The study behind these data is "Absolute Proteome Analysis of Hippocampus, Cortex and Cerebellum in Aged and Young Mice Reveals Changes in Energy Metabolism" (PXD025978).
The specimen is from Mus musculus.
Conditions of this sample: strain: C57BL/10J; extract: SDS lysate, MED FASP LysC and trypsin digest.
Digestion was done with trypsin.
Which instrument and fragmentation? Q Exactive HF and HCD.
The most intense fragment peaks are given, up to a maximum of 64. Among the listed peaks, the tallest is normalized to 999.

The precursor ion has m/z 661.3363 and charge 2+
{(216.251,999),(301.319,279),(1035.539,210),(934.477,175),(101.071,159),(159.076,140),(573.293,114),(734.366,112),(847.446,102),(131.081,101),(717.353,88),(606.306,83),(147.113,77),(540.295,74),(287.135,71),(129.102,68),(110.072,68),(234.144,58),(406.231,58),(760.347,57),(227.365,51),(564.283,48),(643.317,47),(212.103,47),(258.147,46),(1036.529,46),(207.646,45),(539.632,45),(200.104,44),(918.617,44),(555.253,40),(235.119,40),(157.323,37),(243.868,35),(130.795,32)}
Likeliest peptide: SAQTSIQEATASK (near certain)
Theoretical neutral mass: 1320.6521 Da
Mass error: +4.5 ppm
Protein: Nuclear pore membrane glycoprotein 210 (Nup210, Q9QY81)
Protein positions: 1564-1576
Assignments: 147.113 [y1], 234.144 [y2], 406.231 [y4], 606.306 [y6], 734.366 [y7], 847.446 [y8], 934.477 [y9], 1035.539 [y10], 159.076 [b2], 287.135 [b3], 129.102 [y1-H2O], 717.353 [y7-NH3], 573.293 [y11-H2O++], 131.081 [a2], 101.071 [immonium Q]